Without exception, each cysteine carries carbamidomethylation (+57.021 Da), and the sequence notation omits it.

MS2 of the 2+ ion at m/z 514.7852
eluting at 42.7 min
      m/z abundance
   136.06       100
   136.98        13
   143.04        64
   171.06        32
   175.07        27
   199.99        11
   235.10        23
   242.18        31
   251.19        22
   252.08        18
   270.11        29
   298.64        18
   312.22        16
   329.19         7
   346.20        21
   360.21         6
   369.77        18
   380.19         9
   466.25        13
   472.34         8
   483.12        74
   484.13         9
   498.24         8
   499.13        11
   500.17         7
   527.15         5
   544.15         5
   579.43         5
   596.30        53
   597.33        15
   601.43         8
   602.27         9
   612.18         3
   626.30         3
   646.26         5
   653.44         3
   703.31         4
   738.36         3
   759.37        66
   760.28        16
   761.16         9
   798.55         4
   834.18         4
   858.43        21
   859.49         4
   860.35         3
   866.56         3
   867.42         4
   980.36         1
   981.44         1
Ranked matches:
1. GLVYIHNGR [0.99]
Modifications: none | Calculated monoisotopic mass: 1027.5563 Da | Precursor mass error: -0.5 ppm | Bonds covered: 6 of 8 | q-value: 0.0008 | Protein: Integrin alpha V (itgav, Q3LTM3) | Residues the ladder does not order: G1-L2, N7-G8
Ions assigned: y1 175.07, y3 346.20, y4 483.12, y5 596.30, y5++ 298.64, y6 759.37, y6++ 380.19, y7 858.43, b2 171.06, b3 270.11, y3-NH3 329.19, y4-NH3 466.25, a2 143.04, a3 242.18, immonium Y 136.06, y4 isotope 484.13, y5 isotope 597.33, y6 isotope 760.28, y7 isotope 859.49

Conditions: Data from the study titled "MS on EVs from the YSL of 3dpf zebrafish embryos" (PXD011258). The analysed material came from Danio rerio. Proteins were digested with trypsin. Tandem mass spectra were obtained on LTQ Orbitrap by means of HCD fragmentation. Fragment tolerance: 0.5 m/z.